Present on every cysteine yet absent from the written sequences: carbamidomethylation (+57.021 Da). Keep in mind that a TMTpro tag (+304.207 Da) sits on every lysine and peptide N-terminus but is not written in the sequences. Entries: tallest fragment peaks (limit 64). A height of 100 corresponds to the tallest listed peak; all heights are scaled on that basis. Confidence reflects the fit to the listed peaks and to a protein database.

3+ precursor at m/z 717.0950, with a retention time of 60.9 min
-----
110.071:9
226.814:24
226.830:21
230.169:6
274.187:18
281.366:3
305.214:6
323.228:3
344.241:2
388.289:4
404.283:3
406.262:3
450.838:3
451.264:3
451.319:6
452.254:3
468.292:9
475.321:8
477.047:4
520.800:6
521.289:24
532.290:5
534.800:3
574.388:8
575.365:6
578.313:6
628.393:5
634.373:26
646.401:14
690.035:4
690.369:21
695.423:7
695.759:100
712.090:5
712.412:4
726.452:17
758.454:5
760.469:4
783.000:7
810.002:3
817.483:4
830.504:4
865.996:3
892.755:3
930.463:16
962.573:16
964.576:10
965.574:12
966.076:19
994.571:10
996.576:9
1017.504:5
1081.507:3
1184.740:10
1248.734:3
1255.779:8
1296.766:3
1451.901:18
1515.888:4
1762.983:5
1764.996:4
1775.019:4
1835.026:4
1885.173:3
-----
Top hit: TDIPVAGGAVKPLM(ox)R (prob. 90%)
Modifications: oxidation on M14
Matched intensity: 40%
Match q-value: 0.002
Order not shown by the fragments: P4-A6, G7-K11, P12-R15
Peaks accounted for:
intact tag	305.214
b1	406.262
y4-CH4SO	468.292
b2	521.289
y4	532.290
b3	634.373
prec-CH4SO³⁺	695.759
y12-CH4SO²⁺	726.452
y12²⁺	758.454
y9-CH4SO	1184.740
y9	1248.734
y10-CH4SO	1255.779
y12-CH4SO	1451.901
y12	1515.888

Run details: Peptides were generated by digestion with trypsin. Acquired on Orbitrap Fusion Lumos.